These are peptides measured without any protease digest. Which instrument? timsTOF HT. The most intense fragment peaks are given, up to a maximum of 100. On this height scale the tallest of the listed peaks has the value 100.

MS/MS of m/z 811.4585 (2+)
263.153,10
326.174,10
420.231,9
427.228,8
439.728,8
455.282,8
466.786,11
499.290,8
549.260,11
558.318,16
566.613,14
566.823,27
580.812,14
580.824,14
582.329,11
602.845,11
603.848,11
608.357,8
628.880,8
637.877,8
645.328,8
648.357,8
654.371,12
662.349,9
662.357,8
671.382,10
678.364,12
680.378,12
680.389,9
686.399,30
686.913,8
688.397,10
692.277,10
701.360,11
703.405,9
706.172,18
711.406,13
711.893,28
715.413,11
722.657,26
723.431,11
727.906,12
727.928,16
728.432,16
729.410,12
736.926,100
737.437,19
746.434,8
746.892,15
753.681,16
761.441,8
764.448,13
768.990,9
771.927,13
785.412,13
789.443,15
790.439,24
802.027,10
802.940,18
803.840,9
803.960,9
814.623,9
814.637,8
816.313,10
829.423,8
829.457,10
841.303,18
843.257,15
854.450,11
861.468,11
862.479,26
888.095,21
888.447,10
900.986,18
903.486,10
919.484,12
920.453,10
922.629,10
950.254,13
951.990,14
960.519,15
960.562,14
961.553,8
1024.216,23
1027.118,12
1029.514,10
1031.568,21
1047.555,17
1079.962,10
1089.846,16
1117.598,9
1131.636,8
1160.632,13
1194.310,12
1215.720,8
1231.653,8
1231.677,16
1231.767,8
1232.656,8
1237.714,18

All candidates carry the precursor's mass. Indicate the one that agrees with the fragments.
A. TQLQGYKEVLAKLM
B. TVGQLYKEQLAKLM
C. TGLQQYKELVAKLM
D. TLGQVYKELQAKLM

Best fit: B
Matched b and y ions stand at 6 for A, 13 for B, 5 for C and 11 for D.

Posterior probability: 99%
Fragment assignments: b5 = 499.290 | b10^2+ = 580.824 | b6-NH3 = 645.328 | b6 = 662.349 | b12-H2O^2+ = 671.382 | b12^2+ = 680.389 | y6-NH3 = 686.399 | y6 = 703.405 | y12^2+ = 711.406 | b13-H2O^2+ = 727.928 | b13-H2O^2+ isotope = 728.432 | b13^2+ = 736.926 | b7 = 790.439 | prec-NH3^2+ = 802.940 | b8 = 919.484 | y8 = 960.562 | b9 = 1047.555 | b10 = 1160.632 | b11 = 1231.677